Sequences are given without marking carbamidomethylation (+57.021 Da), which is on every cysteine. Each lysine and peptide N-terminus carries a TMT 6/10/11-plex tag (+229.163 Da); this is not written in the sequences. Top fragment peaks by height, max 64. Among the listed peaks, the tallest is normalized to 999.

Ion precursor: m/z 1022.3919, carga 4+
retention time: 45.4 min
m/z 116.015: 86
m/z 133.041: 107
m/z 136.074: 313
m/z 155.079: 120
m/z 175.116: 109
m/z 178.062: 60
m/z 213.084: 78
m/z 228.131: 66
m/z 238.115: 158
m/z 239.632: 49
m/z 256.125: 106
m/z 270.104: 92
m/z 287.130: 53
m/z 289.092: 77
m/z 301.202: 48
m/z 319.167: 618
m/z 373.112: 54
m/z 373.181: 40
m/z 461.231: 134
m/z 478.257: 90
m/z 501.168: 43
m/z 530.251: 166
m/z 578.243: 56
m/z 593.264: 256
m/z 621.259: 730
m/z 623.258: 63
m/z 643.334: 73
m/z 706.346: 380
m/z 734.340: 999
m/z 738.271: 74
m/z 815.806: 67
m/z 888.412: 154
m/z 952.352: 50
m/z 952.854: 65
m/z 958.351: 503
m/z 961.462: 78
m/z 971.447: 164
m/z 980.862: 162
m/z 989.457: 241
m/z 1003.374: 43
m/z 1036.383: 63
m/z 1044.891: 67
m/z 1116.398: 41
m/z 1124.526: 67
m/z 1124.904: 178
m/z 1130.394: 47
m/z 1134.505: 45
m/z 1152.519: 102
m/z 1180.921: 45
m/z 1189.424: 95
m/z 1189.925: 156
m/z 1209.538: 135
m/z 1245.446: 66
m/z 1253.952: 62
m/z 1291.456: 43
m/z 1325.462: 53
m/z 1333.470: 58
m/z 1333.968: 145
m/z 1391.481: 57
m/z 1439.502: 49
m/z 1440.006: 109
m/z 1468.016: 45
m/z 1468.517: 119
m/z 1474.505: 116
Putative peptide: ACCLPGTYGPDCQECQGGSERPCSGN[Deamidated]GYCSGDGSR
Match confidence: 0.98
Chemical formula: C156[13C]4H245N50[15N]O63S6 | Calculated mass: 4085.5964 Da | Explained intensity: 88% | Observed mass: 4085.538 Da | Residues the ladder does not order: P5-G6, P10-D11, C12-Q13, G18-E20, P22-S24, G25-N26, G27-Y28, S30-D32, G33-S34
Peak identities:
| m/z | ion |
|---|---|
| 175.116 | y(1) |
| 319.167 | y(3) |
| 578.243 | y(6) |
| 738.271 | y(7) |
| 958.351 | y(9) |
| 1130.394 | y(11) |
| 1474.505 | y(14) |
| 815.806 | y(15)++ |
| 952.352 | y(18)++ |
| 980.862 | y(19)++ |
| 1044.891 | y(20)++ |
| 1124.904 | y(21)++ |
| 1189.424 | y(22)++ |
| 1333.470 | y(24)++ |
| 1439.502 | y(26)++ |
| 1468.016 | y(27)++ |
| 301.202 | b(1) |
| 461.231 | b(2) |
| 621.259 | b(3) |
| 734.340 | b(4) |
| 888.412 | b(6) |
| 989.457 | b(7) |
| 1152.519 | b(8) |
| 1209.538 | b(9) |
| 1036.383 | y(20)-NH3++ |
| 1116.398 | y(21)-NH3++ |
| 1180.921 | y(22)-NH3++ |
| 971.447 | b(7)-H2O |
| 1134.505 | b(8)-H2O |
| 593.264 | a(3) |
| 706.346 | a(4) |
| 961.462 | a(7) |
| 1124.526 | a(8) |
| 155.079 | int(PG) |
| 213.084 | int(PD) |
| 238.115 | int(PGT-H2O) |
| 256.125 | int(PGT) |
| 270.104 | int(GPD) |
| 289.092 | int(CQ) |
| 373.112 | int(PDC) |
| 501.168 | int(PDCQ) |
| 133.041 | Imm-C(cam) |
| 136.074 | Imm-Y |
| 952.854 | y(18)++ 13C |
| 1189.925 | y(22)++ 13C |
| 1333.968 | y(24)++ 13C |
| 1440.006 | y(26)++ 13C |
| 1468.517 | y(27)++ 13C |

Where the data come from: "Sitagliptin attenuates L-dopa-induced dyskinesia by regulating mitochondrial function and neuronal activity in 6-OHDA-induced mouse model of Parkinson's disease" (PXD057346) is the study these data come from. The sample was sourced from Mus musculus. Experimental condition: run type: fraction series; material: striatum; mixed conditions: vehicle + L-dopa and sitagliptin + L-dopa; fraction: fraction 01. The digestion used trypsin. Data were collected with HCD fragmentation on Orbitrap Exploris 240.